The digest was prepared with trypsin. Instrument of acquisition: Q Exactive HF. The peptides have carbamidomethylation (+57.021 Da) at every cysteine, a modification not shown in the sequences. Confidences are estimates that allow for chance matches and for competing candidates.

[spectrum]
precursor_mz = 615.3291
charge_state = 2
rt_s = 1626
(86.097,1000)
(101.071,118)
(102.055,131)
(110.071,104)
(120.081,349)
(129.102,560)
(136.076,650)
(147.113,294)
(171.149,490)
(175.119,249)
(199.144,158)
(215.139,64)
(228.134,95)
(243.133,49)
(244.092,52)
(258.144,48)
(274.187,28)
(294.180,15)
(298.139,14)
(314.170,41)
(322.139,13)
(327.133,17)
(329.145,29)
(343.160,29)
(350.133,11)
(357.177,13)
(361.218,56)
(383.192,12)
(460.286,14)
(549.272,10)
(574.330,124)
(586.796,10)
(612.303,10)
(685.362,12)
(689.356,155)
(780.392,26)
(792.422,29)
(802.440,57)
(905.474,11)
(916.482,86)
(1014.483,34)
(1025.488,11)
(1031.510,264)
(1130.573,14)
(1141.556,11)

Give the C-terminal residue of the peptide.
R, arginine.

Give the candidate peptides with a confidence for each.
VVDNLDNVSVR
Confidence: near certain

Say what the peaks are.
86.10 [imm(L/I)]; 171.15 [a(2)]; 175.12 [y(1)]; 199.14 [b(2)]; 228.13 [int NL]; 274.19 [y(2)]; 314.17 [b(3)]; 329.15 [int VDN]; 343.16 [int DNL]; 361.22 [y(3)]; 460.29 [y(4)]; 574.33 [y(5)]; 689.36 [y(6)]; 802.44 [y(7)]; 916.48 [y(8)]; 1014.48 [y(9)-NH3]; 1031.51 [y(9)]; 1130.57 [y(10)]

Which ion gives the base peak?
The signal at m/z 86.097 corresponds to imm(L/I), namely the immonium ion of leucine or isoleucine.